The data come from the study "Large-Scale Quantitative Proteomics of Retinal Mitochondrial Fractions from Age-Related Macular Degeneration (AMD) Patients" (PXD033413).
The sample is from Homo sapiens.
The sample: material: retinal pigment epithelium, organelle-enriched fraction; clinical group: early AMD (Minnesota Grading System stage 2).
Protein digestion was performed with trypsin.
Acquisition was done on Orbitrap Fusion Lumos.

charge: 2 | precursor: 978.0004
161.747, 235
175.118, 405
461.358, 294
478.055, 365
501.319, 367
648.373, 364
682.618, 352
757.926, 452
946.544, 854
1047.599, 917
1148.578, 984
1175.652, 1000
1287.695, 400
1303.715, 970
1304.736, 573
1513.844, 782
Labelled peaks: y1 +R at 175.118, y5 at 501.319, y6 +F at 648.373, y9 +GQL at 946.544, y10 +T at 1047.599, y11 +Q at 1175.652, y12 +Q at 1303.715, y14 +PL at 1513.844
Interpretation: GGPDDPLQQTGQLFGGLVR
Confidence in the match: 0.90
Modifications: none
Chemical formula: C85H135N25O28
Theoretical neutral mass: 1953.9908 Da
Share of listed intensity explained: 61%
Backbone bonds with an ion: 8 of 18
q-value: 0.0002
Measured neutral mass: 1953.986 Da
Cleavage: one end was not made by the enzyme